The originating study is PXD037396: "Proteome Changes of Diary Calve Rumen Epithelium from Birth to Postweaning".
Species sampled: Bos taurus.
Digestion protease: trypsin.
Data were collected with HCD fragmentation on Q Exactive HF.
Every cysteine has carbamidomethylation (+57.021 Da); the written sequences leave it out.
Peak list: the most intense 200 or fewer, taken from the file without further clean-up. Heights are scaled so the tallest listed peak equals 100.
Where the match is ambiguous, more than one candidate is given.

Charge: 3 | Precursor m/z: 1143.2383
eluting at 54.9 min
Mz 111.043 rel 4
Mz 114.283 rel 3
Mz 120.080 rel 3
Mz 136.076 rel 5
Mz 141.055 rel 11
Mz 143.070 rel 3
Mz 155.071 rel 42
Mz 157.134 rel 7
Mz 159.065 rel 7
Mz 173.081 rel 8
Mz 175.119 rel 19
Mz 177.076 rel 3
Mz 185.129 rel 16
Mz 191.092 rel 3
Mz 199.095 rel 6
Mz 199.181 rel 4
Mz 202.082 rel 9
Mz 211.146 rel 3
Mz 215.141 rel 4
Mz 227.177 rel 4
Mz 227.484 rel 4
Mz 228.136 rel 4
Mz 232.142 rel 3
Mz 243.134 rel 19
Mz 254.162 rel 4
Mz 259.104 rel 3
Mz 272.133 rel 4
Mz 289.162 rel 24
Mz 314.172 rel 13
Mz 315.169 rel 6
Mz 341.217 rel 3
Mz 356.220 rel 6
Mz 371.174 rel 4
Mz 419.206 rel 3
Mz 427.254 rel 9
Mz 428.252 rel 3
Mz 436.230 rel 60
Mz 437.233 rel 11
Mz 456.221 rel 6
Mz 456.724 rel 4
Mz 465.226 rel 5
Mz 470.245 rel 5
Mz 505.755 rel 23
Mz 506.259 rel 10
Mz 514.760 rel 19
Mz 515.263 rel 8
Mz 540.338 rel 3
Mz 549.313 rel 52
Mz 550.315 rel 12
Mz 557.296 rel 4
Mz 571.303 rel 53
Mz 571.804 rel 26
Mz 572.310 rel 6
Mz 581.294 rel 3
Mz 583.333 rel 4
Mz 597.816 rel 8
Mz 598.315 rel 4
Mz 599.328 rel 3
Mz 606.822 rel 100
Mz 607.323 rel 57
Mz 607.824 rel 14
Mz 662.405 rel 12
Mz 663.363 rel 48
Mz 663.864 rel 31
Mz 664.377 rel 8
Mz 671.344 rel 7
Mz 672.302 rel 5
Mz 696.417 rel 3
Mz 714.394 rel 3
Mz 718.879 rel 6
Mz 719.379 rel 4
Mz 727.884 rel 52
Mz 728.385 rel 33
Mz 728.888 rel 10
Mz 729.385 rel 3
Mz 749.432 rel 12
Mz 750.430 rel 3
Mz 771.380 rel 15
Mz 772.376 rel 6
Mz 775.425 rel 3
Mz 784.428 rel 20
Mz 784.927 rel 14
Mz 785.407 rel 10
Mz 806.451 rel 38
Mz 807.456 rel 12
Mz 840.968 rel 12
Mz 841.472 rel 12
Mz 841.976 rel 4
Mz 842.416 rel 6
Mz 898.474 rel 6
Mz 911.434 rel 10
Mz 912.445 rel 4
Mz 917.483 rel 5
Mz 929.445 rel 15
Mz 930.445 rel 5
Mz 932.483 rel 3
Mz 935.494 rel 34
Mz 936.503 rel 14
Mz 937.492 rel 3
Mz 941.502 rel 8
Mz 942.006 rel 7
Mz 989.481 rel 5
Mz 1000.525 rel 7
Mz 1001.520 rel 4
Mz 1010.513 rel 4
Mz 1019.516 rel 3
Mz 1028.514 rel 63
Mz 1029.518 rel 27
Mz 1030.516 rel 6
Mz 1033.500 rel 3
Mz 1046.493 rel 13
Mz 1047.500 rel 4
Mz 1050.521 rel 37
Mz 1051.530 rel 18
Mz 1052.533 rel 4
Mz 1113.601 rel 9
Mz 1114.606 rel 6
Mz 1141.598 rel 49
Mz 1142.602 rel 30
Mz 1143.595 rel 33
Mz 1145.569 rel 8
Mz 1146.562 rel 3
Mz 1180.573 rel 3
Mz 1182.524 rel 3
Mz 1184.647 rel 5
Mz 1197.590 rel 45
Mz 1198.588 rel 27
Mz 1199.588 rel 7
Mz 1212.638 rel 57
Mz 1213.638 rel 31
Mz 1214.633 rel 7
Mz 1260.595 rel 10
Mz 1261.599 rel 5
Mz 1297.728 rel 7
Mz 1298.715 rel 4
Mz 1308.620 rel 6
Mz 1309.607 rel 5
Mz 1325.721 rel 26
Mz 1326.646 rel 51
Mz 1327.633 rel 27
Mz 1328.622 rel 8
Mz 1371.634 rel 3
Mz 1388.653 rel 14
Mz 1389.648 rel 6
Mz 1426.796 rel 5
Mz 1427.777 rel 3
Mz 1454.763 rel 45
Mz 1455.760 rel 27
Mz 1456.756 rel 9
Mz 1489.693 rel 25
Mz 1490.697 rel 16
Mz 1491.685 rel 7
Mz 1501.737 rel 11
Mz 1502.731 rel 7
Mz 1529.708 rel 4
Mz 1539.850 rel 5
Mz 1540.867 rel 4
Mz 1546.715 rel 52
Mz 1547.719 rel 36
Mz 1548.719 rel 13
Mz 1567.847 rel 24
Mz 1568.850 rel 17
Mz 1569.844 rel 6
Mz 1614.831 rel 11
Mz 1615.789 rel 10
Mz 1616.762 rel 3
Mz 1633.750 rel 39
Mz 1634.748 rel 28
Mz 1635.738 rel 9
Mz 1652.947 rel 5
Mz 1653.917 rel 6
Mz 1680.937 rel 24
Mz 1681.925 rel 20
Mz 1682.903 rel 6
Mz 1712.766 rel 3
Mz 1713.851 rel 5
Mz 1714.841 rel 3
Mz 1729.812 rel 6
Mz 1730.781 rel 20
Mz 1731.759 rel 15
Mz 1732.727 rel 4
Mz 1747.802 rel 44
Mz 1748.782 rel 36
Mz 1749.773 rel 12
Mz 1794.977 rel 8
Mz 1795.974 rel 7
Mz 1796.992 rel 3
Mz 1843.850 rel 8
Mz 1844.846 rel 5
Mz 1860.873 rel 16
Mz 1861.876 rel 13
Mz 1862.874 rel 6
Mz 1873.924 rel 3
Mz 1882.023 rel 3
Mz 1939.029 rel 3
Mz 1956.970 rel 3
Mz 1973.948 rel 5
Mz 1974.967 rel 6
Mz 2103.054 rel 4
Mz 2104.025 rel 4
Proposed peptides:
* RPPTFGDASVIALELLNSGYEFDEGSIIFNR | 0.99
Modifications: none
Chemical formula: C155H235N39O49
Explained intensity: 78%
Cleavages seen: 25 of 30
Source protein: ATP synthase F(1) complex subunit gamma, mitochondrial (ATP5F1C, P05631)
Species: Bos taurus
Order taken from the database: R1-P2, P3-F5, G6-D7, Y20-E21
Fragment ions:
- b12²⁺, 606.822
- b10, 1028.514
- y3, 436.230
- b12, 1212.638
- b12²⁺ isotope, 607.323
- b11²⁺, 571.303
- b14²⁺, 727.884
- y4, 549.313
- y13, 1546.715
- b11, 1141.598
- b13²⁺, 663.363
- b14, 1454.763
- y10, 1197.590
- y15, 1747.802
- y14, 1633.750
- y7, 806.451
- y9, 1050.521
- y13 isotope, 1547.719
- y8, 935.494
- b14²⁺ isotope, 728.385
- b12 isotope, 1213.638
- b13²⁺ isotope, 663.864
- b11 isotope, 1142.602
- y14 isotope, 1634.748
- y10 isotope, 1198.588
- b10 isotope, 1029.518
- b14 isotope, 1455.760
- b13, 1325.721
- b11²⁺ isotope, 571.804
- y12, 1489.693
- b16, 1680.937
- b15, 1567.847
- y2, 289.162
- b10-H2O²⁺, 505.755
- b15²⁺, 784.428
- int(LE), 243.134
- y1, 175.119
- b10²⁺, 514.760
- y9 isotope, 1051.530
- b15 isotope, 1568.850
- y12 isotope, 1490.697
- y16, 1860.873
- int(IA), 185.129
- b9, 929.445
- b7, 771.380
- b15²⁺ isotope, 784.927
- b12²⁺ 2nd isotope, 607.824
- y8 isotope, 936.503
- int(ALE), 314.172
- y13 2nd isotope, 1548.719
- y16 isotope, 1861.876
- y5, 662.405
- b16²⁺ isotope, 841.472
- y7 isotope, 807.456
- y4 isotope, 550.315
- y6, 749.432
- b16²⁺, 840.968
- y3 isotope, 437.233
- b10-H2O²⁺ isotope, 506.259
- b14²⁺ 2nd isotope, 728.888
- b9-H2O, 911.434
- int(NS), 202.082
- y14 2nd isotope, 1635.738
- a11, 1113.601
- b14 2nd isotope, 1456.756
- int(IALE), 427.254
- b17, 1794.977
- b18²⁺, 941.502
- y16-NH3, 1843.850
- b12-H2O²⁺, 597.816
- b10²⁺ isotope, 515.263
- b17 isotope, 1795.974
- a10, 1000.525
- a13, 1297.728
- b18²⁺ isotope, 942.006
- y10 2nd isotope, 1199.588
- b12 2nd isotope, 1214.633
- int(IA-CO), 157.134
- b9-H2O²⁺, 456.221
- b10 2nd isotope, 1030.516
- y11-H2O, 1308.620
- b15 2nd isotope, 1569.844
- int(LEL), 356.220
- y16 2nd isotope, 1862.874
- int(LNS), 315.169
- b11²⁺ 2nd isotope, 572.310
- a11 isotope, 1114.606
- b14-H2O²⁺, 718.879
- b8, 842.416
- y17 isotope, 1974.967
- y17, 1973.948
- b9 isotope, 930.445
- b9²⁺, 465.226
- y16-NH3 isotope, 1844.846
- y11-NH3, 1309.607
- a15, 1539.850
- y8-H2O, 917.483
- a12, 1184.647
- Imm-Y, 136.076
- y2-NH3, 272.133
- b2, 254.162
- a15 isotope, 1540.867
- y9 2nd isotope, 1052.533
- b10-H2O, 1010.513
- int(LN), 228.136
- b9-H2O isotope, 912.445
- int(LL-CO), 199.181
- b12-H2O²⁺ isotope, 598.315
- int(LE-CO), 215.141
- b9-H2O²⁺ isotope, 456.724
- b16²⁺ 2nd isotope, 841.976
- a10 isotope, 1001.520
- b14-H2O²⁺ isotope, 719.379
- int(LL), 227.177
- Imm-F, 120.080
- y6 isotope, 750.430
- int(LLNS), 428.252
- y3-NH3, 419.206
- y10-NH3, 1180.573
- int(NSG), 259.104
- b15-H2O²⁺, 775.425
- int(LLN), 341.217
- b5, 599.328
- b19, 1939.029
- b14²⁺ 3rd isotope, 729.385
- y9-NH3, 1033.500
- b17 2nd isotope, 1796.992